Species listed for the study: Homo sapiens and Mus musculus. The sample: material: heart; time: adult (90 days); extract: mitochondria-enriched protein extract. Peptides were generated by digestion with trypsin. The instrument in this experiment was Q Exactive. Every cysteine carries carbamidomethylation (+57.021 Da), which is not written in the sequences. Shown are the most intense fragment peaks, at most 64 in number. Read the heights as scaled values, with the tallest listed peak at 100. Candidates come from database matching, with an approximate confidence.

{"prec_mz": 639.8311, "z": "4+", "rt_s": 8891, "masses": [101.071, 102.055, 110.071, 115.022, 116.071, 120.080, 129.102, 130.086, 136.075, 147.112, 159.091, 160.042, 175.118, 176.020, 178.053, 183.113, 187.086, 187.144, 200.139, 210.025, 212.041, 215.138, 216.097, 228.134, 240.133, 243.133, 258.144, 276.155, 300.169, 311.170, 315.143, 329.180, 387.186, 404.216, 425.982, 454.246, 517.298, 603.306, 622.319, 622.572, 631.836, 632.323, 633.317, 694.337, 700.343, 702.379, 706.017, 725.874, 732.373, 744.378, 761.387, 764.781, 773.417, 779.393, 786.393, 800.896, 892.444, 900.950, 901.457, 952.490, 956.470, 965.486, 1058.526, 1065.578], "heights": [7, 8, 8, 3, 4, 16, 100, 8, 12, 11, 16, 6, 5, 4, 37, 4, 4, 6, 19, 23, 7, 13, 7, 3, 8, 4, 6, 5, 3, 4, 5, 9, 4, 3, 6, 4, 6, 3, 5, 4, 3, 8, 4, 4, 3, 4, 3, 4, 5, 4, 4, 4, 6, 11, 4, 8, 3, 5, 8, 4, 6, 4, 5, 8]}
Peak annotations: y1 (147.112); y2 (276.155); y3 (404.216); y4 (517.298); y5 (632.323); y6 (779.393); y7++ (454.246); y12++ (732.373); y13++ (800.896); y15++ (900.950); y19+++ (786.393); b2 (200.139); b3 (329.180); y1-H2O (129.102); y1-NH3 (130.086); y2-H2O (258.144); y3-NH3 (387.186); y6-H2O (761.387); y15-NH3++ (892.444); y16-NH3++ (956.470); b2-NH3 (183.113); b3-H2O (311.170); imm Q (101.071); imm E (102.055); imm H (110.071); imm F (120.080); imm W (159.091); y15++ M+1 (901.457)
Candidates:
- AKELWQSIHNLEAEKFDLQEK | 99%
PTMs: none
Precursor mass error: -2.6 ppm
Share of listed intensity explained: 56%
Bond coverage: 12 of 20
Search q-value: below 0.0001
Protein's organism: Mus musculus
Residues whose order the peaks leave open: A1-K2, L4-Q6, S7-I8, N10-E14